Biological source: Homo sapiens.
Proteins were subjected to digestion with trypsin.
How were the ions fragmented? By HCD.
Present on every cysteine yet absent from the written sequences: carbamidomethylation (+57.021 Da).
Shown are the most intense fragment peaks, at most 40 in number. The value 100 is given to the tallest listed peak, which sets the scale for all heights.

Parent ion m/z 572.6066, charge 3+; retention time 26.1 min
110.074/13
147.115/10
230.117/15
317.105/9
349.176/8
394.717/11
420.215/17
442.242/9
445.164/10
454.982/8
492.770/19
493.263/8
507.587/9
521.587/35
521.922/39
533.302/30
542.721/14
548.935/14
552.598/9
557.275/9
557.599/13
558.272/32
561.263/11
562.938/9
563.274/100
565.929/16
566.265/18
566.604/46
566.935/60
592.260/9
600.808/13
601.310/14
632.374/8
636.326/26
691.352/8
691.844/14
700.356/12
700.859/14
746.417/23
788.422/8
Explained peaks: imm(H) = 110.074, y1 = 147.115, y3 = 349.176, y4 = 420.215, y8^2 = 442.242, y9^2 = 492.770, y5 = 533.302, precursor-17^3 = 566.935, y11^2 = 600.808, y11^2 iso1 = 601.310, y6 = 632.374, y12^2 = 636.326, y13-18^2 = 691.352, y13-17^2 = 691.844, y13^2 = 700.356, y13^2 iso1 = 700.859, y7 = 746.417
Match: (ac)-HHQASETHNVIASDK (confidence 99%)
Calculated monoisotopic mass: 1714.8023 Da
Error: -2.5 ppm
Matched intensity: 40%
Backbone bonds with an ion: 11 of 14
From protein: Zinc transporter ZIP9 (SLC39A9, Q9NUM3)
Location: 71-85
Species: Homo sapiens
Measured neutral mass: 1714.798 Da